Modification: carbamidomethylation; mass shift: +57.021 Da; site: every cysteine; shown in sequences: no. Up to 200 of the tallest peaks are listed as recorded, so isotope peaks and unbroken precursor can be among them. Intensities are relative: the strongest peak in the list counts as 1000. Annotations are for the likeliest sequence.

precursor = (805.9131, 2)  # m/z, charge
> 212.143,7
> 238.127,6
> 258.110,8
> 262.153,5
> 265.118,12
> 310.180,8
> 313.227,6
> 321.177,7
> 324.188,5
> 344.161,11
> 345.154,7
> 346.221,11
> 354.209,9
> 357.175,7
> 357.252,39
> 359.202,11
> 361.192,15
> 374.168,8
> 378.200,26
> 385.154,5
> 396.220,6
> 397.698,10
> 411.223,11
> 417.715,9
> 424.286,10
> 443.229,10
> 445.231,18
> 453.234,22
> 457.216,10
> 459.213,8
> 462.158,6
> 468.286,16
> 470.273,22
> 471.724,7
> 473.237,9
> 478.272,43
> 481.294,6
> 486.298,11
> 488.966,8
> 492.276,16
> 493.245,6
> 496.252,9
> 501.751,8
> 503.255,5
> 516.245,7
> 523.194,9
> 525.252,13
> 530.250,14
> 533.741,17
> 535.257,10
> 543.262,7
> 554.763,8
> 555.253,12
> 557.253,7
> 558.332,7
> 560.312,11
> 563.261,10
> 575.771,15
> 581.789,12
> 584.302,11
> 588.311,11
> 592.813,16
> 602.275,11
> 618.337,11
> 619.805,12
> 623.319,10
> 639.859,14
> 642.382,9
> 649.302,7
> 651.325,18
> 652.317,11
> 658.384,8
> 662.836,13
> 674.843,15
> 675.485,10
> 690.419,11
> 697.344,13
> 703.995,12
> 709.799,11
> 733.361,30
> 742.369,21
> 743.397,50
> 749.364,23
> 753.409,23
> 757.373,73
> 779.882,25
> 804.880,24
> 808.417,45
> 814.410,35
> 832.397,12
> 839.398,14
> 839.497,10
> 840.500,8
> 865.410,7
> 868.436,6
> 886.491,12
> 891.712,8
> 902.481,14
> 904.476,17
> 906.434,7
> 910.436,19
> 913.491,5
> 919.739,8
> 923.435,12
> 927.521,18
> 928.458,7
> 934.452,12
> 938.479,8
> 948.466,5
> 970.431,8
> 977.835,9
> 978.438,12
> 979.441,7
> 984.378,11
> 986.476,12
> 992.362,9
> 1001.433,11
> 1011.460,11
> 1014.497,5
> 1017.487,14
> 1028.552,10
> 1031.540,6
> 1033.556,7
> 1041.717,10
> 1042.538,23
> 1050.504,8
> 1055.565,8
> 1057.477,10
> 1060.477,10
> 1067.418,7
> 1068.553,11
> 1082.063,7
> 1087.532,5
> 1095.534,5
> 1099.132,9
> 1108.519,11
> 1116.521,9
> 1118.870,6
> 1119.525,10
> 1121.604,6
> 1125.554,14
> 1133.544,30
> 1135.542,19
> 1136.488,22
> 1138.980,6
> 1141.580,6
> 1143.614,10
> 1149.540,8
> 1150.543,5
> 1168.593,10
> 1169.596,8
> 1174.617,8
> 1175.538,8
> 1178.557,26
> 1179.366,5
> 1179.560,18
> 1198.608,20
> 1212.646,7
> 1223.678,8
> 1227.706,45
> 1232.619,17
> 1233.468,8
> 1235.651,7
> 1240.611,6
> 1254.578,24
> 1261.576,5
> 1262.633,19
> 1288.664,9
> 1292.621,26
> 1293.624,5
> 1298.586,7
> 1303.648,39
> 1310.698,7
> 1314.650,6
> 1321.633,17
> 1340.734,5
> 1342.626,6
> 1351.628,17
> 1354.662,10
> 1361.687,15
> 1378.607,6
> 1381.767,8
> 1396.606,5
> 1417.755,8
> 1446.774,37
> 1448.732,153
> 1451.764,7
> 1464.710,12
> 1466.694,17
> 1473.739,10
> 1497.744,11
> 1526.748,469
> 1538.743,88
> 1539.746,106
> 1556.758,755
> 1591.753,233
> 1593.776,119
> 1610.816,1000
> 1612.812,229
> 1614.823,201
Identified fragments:
357.252	y3
486.298	y4
743.397	y7
986.476	y9
1133.544	y10
1232.619	y11
1303.648	y12
1473.739	y14
478.272	b5
753.409	b7
868.436	b8
1125.554	b11
563.261	b11(2+)
1254.578	b12
1351.628	b13
1464.710	b14
468.286	y4-H2O
1116.521	y10-NH3
361.192	b4-H2O
1108.519	b11-NH3
554.763	b11-NH3(2+)
1610.816	prec
Match: HGLAVFQDEGAEPLK
Probability correct: 85%
Alternative assignments: none of these (prob. 15%)
Elemental formula: C72H111N19O23
Mass error: +1.0 ppm
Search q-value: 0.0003
Precursor neutral mass: 1609.812 Da
Peptide ends: one end was not made by the enzyme

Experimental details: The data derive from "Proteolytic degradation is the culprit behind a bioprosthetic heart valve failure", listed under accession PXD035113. The sample material stems from Homo sapiens. Digest: trypsin. MS used: maXis.